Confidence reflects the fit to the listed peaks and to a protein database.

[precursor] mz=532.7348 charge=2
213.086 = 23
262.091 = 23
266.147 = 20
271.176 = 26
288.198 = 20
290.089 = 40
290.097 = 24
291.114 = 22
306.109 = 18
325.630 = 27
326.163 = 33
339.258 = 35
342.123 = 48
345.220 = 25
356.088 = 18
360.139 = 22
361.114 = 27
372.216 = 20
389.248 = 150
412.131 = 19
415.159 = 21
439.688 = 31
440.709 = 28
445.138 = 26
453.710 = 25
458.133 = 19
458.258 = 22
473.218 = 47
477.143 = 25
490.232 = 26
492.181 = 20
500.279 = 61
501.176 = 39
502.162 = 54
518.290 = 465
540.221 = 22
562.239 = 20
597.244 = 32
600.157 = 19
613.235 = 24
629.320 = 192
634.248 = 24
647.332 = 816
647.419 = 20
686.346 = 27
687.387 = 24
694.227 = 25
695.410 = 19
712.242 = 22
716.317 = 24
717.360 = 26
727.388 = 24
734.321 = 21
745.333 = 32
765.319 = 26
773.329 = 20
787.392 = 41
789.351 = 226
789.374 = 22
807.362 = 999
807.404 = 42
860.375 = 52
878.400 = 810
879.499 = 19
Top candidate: GEAC[Carbamidomethyl]EETLR
Conf.: firm
Elemental formula: C41H69N13O18S; Calculated monoisotopic mass: 1063.4604 Da; Mass error: -5.0 ppm; Share of listed intensity explained: 74%; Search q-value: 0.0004
Peak assignments:
- y2-NH3, 271.176
- y2, 288.198
- int(EET), 360.139
- int(EAC[Carbamidomethyl]), 361.114
- y3, 389.248
- int(EETL), 473.218
- y4-H2O, 500.279
- y4, 518.290
- y5-H2O, 629.320
- y5, 647.332
- y6-H2O, 789.351
- y6, 807.362
- y7, 878.400

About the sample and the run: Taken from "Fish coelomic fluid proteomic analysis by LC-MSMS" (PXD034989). enzyme=trypsin. Instrument for these spectra: timsTOF Pro.